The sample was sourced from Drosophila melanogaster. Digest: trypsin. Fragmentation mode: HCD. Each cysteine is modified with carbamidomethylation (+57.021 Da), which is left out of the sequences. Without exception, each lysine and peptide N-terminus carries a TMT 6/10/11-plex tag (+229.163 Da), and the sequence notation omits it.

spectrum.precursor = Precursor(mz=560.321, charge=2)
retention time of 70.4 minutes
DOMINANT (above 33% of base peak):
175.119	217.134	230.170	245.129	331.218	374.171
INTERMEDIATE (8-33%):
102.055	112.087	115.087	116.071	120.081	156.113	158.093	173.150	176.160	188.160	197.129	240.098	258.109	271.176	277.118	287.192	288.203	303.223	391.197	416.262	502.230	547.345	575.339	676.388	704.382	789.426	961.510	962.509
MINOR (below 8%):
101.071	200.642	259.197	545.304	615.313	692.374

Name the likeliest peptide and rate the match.
1) TPFEQLR [0.99]

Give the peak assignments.
101.071 immonium Q, 102.055 immonium E, 112.087 immonium R-NH3, 120.081 immonium F, 158.093 y1-NH3, 175.119 y1, 217.134 int PF-CO, 230.170 whole tag, 240.098 int EQ-H2O, 245.129 int PF, 258.109 int EQ, 271.176 y2-NH3, 277.118 int FE, 288.203 y2, 303.223 a1, 331.218 b1, 374.171 int PFE, 416.262 y3, 502.230 int PFEQ, 545.304 y4, 547.345 a3, 575.339 b3, 615.313 int PFEQL, 676.388 a4, 692.374 y5, 704.382 b4, 789.426 y6

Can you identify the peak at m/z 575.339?
At m/z 575.339 the ion is b3, which denotes the first 3 residues (TPF), charge 1+.

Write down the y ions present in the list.
y1, y2, y3, y4, y5 and y6.